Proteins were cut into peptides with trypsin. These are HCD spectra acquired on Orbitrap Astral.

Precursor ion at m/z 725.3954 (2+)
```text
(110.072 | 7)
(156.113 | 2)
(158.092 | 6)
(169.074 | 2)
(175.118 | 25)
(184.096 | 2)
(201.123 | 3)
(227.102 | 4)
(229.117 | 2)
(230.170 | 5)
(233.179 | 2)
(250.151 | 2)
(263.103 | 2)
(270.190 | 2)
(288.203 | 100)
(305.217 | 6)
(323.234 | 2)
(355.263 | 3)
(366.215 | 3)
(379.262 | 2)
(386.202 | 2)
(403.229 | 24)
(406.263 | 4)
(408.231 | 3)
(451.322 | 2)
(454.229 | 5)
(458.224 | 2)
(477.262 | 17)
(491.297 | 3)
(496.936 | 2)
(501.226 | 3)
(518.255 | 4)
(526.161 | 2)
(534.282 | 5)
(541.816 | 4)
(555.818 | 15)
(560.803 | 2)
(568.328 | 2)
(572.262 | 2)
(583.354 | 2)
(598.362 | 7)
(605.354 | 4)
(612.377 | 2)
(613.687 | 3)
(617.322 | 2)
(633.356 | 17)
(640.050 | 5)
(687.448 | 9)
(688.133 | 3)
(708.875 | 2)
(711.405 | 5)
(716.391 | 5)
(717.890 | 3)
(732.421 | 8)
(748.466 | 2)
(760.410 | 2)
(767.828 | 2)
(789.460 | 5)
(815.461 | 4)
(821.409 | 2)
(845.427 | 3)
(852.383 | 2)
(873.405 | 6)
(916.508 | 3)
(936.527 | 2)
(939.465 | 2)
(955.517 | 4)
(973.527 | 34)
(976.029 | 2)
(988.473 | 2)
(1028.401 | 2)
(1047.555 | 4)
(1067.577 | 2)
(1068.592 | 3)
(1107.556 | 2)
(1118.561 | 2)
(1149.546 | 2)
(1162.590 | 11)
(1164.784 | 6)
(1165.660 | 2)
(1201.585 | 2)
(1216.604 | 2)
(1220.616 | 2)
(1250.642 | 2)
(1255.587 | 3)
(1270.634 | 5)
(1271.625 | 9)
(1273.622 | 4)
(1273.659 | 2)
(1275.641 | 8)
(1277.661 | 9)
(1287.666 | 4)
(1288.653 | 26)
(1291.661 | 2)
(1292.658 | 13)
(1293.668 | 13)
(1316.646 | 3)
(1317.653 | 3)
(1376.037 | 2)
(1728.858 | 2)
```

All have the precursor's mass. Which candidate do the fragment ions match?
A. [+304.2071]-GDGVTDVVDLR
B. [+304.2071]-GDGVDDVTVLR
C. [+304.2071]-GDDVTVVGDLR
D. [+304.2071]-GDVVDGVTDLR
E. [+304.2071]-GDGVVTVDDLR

Best fit: E
For the b and y ions, the match counts are 11 for A, 8 for B, 7 for C, 7 for D and 13 for E.

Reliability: 0.99
Interpreted peaks: 175.118 -> y1; 288.203 -> y2; 403.229 -> y3; 518.255 -> y4; 617.322 -> y5; 916.508 -> y8; 973.527 -> y9; 477.262 -> b2; 534.282 -> b3; 633.356 -> b4; 732.421 -> b5; 1047.555 -> b8; 1162.590 -> b9; 158.092 -> y1-17; 270.190 -> y2-18; 386.202 -> y3-17; 501.226 -> y4-17; 955.517 -> y9-18; 815.461 -> b6-18; 605.354 -> a4; 716.391 -> p-18^2+; 201.123 -> internal VT; 229.117 -> internal DL